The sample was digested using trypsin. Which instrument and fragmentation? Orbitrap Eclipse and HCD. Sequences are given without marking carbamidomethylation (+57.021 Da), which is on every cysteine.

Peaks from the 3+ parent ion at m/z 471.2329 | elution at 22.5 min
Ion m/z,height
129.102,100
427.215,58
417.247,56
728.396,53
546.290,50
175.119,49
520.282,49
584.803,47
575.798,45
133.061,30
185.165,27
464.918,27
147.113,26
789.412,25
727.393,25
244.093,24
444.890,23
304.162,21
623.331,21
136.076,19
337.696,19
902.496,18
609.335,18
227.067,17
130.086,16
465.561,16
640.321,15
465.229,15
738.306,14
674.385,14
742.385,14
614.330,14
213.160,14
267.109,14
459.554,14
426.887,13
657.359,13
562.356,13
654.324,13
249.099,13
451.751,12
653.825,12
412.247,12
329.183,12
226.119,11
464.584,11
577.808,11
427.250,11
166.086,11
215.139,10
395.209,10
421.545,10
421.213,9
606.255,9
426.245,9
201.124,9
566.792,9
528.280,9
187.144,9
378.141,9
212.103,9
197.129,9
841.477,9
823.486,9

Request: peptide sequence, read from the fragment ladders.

In neutral form, the 3+ precursor at m/z 471.2329 has a mass of 1410.677 Da.

y ions in order from the C-terminus, measured from water plus a proton (19.018):
y1 175.119: +156.101 = R
y2 304.162: +129.043 = E
y3 417.247: +113.085 = L/I
y4 546.290: +129.043 = E
y5 674.385: +128.095 = K
y6 789.412: +115.027 = D
y7 902.496: +113.084 = L/I
Beyond the last y ion, up to the whole peptide (MH+): 509.19 = a stretch of undetermined residues

b-ion series, N-terminus onward, starting at 1.007 (a proton):
b2 244.093: +243.086 = a gap that could be D + Q, or E + N, or G + W
b? 738.306: +494.213 = a stretch of undetermined residues

b 244.093 plus y 902.496 differs from the neutral mass plus two protons by 266.10 = a gap that could be E + H

Together the steps give [243.086][266.10]LDKELER, with each open stretch written as its mass. I and L are not distinguished.

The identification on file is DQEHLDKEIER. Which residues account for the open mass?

243.086 = DQ (calculated 243.086)
266.10 = EH (calculated 266.102)
Peptide mass: 1410.674 Da (calculated).

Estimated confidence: very high
Peak identities:
y3	417.25
y4	546.29
y1	175.12
y8(2+)	520.28
y9(2+)	584.80
y9-H2O(2+)	575.80
y6	789.41
b2	244.09
y2	304.16
y5(2+)	337.70
y7	902.50
b2-NH3	227.07
prec-NH3(3+)	465.56
y10-NH3(2+)	640.32
prec-H2O(3+)	465.23
b6	738.31
y5	674.39
internal EH	267.11
y5-NH3	657.36
internal EH-H2O	249.10
y7(2+)	451.75
y5-NH3(2+)	329.18
y6(2+)	395.21
b5-NH3	606.26
y4-H2O	528.28